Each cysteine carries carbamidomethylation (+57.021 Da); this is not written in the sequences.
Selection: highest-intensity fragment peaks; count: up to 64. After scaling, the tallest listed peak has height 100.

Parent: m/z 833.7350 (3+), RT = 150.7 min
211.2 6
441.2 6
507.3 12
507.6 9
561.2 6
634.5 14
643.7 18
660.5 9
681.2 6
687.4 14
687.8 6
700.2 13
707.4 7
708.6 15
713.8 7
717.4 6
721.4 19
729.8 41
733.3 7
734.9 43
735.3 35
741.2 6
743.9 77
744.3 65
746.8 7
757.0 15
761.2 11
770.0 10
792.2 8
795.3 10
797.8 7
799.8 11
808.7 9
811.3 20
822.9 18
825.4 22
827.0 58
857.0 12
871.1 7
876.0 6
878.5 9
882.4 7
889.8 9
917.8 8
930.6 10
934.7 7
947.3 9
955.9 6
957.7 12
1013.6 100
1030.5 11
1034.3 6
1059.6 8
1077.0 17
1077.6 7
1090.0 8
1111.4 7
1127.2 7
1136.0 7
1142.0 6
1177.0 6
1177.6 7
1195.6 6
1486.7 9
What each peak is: 441.2 -> y3 | 1013.6 -> y8 | 507.3 -> y8++ | 733.3 -> y12++ | 811.3 -> y14++ | 876.0 -> y15++ | 955.9 -> y16++ | 1077.0 -> y18++ | 761.2 -> y19+++ | 878.5 -> b7 | 643.7 -> b11++ | 1486.7 -> b13 | 743.9 -> b13++ | 857.0 -> b15++ | 1030.5 -> b18++ | 1111.4 -> b19++ | 1177.0 -> b20++ | 1195.6 -> y10-H2O | 734.9 -> b13-H2O++ | 721.4 -> a6 | 687.4 -> b12++ or b18+++
Peptide: AFKEICEGVHDSIPEQAFYMK
P(correct): 0.99
Also possible: none
Molecular formula: C112H167N27O34S2
Share of listed intensity explained: 43%
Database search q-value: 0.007

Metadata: Species sampled: Desulfosarcina variabilis str. Montpellier. For digestion, trypsin was used. Measurements were performed with Bruker Daltonics amaZon series as the instrument. Fragment m/z values are accurate only to about 0.5.